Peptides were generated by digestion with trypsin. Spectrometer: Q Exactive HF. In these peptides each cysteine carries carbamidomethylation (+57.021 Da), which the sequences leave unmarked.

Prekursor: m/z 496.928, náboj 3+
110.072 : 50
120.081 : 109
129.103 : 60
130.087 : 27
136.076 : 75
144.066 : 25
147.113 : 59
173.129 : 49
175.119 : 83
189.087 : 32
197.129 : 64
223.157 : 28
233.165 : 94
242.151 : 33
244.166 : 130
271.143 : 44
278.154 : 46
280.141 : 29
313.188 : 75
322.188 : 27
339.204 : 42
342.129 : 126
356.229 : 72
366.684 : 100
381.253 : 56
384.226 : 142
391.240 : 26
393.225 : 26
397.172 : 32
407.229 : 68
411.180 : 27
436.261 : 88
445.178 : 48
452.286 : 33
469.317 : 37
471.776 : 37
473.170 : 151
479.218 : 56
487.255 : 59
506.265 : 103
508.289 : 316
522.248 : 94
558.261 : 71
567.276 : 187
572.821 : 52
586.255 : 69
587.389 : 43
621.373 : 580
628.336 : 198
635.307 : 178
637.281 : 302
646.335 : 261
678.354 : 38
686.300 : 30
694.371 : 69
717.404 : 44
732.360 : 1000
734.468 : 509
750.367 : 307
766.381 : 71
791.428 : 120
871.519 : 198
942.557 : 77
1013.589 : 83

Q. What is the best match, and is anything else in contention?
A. {"DTQMAAHILGIYR": "confident, 99%"}

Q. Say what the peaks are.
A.
621.373 → y5
508.289 → y4
871.519 → y7
628.336 → y11-NH3 2+
436.261 → y7 2+
175.119 → y1
1013.589 → y9
942.557 → y8
136.076 → imm(Y)
572.821 → y10 2+
110.072 → imm(H)
471.776 → y8 2+
189.087 → a2
280.141 → internal AAH
322.188 → internal AHI
411.180 → internal MAAH
393.225 → internal AAHI

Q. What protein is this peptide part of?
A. DNA helicase (BN1205_060010, V4ZAT4, Toxoplasma gondii), residues 618 to 630.

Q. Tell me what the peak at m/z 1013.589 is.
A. m/z 1013.589 is y9: the last 9 residues (AAHILGIYR), charge 1+.